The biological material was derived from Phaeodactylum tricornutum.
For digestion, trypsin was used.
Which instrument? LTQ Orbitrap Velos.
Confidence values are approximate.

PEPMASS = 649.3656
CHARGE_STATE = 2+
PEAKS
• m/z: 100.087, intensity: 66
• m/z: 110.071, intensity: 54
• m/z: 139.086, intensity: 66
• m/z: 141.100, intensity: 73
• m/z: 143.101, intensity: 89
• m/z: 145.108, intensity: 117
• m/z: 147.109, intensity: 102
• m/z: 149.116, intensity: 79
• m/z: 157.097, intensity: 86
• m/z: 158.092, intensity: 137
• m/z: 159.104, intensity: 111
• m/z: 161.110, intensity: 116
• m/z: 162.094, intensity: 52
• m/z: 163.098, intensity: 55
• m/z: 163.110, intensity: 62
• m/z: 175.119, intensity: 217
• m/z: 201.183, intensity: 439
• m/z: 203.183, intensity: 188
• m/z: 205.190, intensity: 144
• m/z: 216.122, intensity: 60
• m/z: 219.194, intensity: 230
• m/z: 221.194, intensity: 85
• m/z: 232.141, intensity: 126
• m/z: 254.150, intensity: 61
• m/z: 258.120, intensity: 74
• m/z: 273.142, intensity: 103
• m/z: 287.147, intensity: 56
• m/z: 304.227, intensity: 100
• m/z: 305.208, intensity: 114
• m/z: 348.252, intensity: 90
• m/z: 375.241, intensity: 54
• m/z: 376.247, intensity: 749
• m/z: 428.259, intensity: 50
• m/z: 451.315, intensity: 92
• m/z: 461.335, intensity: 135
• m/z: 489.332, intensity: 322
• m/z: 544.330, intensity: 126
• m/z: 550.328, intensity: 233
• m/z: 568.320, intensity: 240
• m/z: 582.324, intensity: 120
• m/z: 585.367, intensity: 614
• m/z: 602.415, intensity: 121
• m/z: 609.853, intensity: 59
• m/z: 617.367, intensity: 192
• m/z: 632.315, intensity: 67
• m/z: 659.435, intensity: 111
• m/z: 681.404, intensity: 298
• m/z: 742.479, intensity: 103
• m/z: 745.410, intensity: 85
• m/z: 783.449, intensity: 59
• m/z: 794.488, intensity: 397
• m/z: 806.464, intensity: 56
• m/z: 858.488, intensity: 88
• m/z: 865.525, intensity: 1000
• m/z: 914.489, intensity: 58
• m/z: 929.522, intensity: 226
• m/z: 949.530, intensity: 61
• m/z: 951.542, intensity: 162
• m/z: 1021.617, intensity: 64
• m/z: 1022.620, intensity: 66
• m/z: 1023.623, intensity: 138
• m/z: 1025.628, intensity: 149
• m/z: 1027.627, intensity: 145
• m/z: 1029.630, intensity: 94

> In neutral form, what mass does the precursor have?
A neutral mass of 1296.717 Da follows from (m/z − 1.00728) × 2.

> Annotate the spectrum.
y_1 +R 175.119; y_2 +G 232.141; b_1 +(+304.21)-A 376.247; b_2 +I 489.332; b_3 +L 602.415; b_4 +G 659.435; b_5 +M(+15.99) 806.464; y_1-NH3 158.092; y_4-CH4SO 428.259; y_6-CH4SO 632.315; y_8-CH4SO 858.488; a_1 348.252; a_2 461.335; parent-CH4SO++ 617.367

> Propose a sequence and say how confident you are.
1) (+304.21)-AILGM(+15.99)LM(+15.99)GR (very high, 99%)

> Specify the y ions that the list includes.
y1 and y2.